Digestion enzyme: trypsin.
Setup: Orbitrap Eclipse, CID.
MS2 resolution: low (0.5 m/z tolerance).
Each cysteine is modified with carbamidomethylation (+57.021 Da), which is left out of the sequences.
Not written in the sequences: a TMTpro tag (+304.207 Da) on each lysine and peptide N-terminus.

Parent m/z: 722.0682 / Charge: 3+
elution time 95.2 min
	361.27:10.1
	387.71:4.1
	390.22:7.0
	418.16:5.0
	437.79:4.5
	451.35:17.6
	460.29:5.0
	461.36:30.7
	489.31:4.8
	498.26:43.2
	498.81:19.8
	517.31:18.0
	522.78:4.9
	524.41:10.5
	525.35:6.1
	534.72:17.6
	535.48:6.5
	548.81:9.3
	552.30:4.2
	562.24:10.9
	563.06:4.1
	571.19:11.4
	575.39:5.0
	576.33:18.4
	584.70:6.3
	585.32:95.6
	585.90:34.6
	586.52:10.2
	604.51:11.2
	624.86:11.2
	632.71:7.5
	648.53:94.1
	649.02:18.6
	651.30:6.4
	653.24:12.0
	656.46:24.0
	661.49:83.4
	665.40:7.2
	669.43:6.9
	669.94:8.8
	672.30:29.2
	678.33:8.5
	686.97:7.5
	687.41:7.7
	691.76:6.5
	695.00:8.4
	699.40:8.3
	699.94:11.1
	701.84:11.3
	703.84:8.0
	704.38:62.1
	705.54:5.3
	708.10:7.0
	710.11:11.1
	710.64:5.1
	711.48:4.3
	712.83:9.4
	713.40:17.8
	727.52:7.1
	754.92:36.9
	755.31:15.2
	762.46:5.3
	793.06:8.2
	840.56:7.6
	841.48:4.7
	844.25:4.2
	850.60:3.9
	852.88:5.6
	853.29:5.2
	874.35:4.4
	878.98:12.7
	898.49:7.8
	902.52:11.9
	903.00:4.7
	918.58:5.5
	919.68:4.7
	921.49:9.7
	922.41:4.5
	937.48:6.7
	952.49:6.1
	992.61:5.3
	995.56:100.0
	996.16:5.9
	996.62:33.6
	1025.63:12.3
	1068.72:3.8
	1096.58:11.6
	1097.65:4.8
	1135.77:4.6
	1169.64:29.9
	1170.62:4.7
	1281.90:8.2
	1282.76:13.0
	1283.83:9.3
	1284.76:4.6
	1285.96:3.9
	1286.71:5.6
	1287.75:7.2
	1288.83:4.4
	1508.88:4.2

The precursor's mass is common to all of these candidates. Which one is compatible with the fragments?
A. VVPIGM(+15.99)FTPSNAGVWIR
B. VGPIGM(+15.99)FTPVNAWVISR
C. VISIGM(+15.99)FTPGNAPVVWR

C; VISIGM(+15.99)FTPGNAPVVWR.

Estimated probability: 99%
What each peak is: y2 361.27, y3 460.29, b6^2 461.36, y9^2 498.26, b2 517.31, y10^2 548.81, a3 or b8-H2O^2 576.33, b8^2 585.32, b3 604.51, b9-H2O^2 624.86, y5 656.46, b4-H2O 699.40, y6 727.52, b12^2 754.92, y8 898.49, b15^2 902.52, b6 921.49, b6 13C 922.41, y9 or b16^2 995.56, b7 1068.72, y10 1096.58, y10 13C 1097.65, b8 1169.64, b8 13C 1170.62, b12 1508.88